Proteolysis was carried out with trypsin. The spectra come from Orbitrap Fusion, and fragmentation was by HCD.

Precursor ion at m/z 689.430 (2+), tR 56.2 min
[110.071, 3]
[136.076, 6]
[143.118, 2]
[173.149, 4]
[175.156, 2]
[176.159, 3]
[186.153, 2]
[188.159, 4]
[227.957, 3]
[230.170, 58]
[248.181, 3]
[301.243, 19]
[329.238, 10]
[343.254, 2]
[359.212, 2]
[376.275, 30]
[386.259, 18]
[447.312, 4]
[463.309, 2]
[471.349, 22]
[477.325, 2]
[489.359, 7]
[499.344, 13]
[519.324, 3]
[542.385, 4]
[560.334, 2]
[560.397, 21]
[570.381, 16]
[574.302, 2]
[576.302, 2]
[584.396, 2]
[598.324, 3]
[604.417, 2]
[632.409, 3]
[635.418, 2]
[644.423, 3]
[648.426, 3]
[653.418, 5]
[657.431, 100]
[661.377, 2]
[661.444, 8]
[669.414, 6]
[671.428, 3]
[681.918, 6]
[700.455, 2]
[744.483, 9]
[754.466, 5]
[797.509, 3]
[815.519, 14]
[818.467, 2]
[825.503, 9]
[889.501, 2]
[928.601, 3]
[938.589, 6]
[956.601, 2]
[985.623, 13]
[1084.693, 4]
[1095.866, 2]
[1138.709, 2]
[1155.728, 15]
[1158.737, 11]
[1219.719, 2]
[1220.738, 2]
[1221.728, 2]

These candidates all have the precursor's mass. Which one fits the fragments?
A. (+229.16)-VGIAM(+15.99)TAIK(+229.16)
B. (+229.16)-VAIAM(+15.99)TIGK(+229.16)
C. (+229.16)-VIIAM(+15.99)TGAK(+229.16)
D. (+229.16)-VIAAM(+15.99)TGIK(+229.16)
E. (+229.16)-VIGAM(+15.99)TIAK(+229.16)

Answer: A

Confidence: 0.99
Fragment assignments: y1 at 376.275, y2 at 489.359, y3 at 560.397, y4 at 661.444, b1 at 329.238, b2 at 386.259, b3 at 499.344, b4 at 570.381, b6 at 818.467, b7 at 889.501, y3-H2O at 542.385, y4-NH3 at 644.423, y5-CH4SO at 744.483, y6-CH4SO at 815.519, y7-CH4SO at 928.601, y8-CH4SO at 985.623, b5-CH4SO at 653.418, b6-CH4SO at 754.466, b7-CH4SO at 825.503, b8-CH4SO at 938.589, a1 at 301.243, a3 at 471.349, precursor-CH4SO^2 at 657.431, whole tag at 230.170